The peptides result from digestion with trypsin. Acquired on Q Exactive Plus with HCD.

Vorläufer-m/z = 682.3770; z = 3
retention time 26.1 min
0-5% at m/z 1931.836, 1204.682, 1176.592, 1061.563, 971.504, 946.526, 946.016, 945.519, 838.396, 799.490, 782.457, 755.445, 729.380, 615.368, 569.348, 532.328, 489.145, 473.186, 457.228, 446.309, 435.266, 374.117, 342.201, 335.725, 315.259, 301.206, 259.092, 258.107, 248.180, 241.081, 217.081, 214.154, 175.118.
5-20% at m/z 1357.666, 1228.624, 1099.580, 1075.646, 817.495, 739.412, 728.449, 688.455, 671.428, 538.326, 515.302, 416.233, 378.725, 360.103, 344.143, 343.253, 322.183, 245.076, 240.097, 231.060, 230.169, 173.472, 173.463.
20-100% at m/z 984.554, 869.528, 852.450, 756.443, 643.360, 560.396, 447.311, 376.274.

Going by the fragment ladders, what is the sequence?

The uncharged mass of the precursor at m/z 682.3770 (3+) is 2044.109 Da.

y series, read from the C-terminus, beginning at water plus a proton (19.018):
y1 376.274: +357.256 = K(+229.16)
y2 447.311: +71.037 = A
y3 560.396: +113.085 = L/I
y4 688.455: +128.059 = Q
y5 817.495: +129.040 = E
y7 1061.563: +244.068 = a gap that fits D + E (order open)
y8 1176.592: +115.029 = D
From the end of the y ladder to the whole peptide (MH+): 868.52 = residues not identified by this step

b-ion ladder, read starting at the N-terminus, from a single proton (1.007):
b1 301.206: +300.199 = A with the terminal +229.16
b2 416.233: +115.027 = D
b3 515.302: +99.069 = V
b4 643.360: +128.058 = Q
b5 756.443: +113.083 = L/I
b6 869.528: +113.085 = L/I
b7 984.554: +115.026 = D
b8 1099.580: +115.026 = D
b9 1228.624: +129.044 = E
b10 1357.666: +129.042 = E

The matched peptide is [+229.1629]-ADVQLLDDEEQIAK[+229.1629], calculated mass 2044.109 Da. The steps do not tell L from I, so the letters chosen there are not shown by the ladders.

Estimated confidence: 0.99
Marked peaks: 217.081 -> internal DE-CO, 230.169 -> intact tag, 231.060 -> internal DD, 240.097 -> internal EQ-H2O, 241.081 -> internal EE-H2O, 245.076 -> internal DE, 258.107 -> internal EQ, 259.092 -> internal EE, 301.206 -> b(1), 342.201 -> internal LLD, 344.143 -> internal LDD, 360.103 -> internal DDE, 374.117 -> internal DEE, 376.274 -> y(1), 416.233 -> b(2), 447.311 -> y(2), 457.228 -> internal LLDD, 473.186 -> internal LDDE, 489.145 -> internal DDEE, 515.302 -> b(3), 560.396 -> y(3), 615.368 -> a(4), 643.360 -> b(4), 671.428 -> y(4)-NH3, 688.455 -> y(4), 728.449 -> a(5), 739.412 -> b(5)-NH3, 756.443 -> b(5), 799.490 -> y(5)-H2O, 817.495 -> y(5), 869.528 -> b(6), 984.554 -> b(7), 1061.563 -> y(7), 1099.580 -> b(8), 1176.592 -> y(8), 1228.624 -> b(9), 1357.666 -> b(10)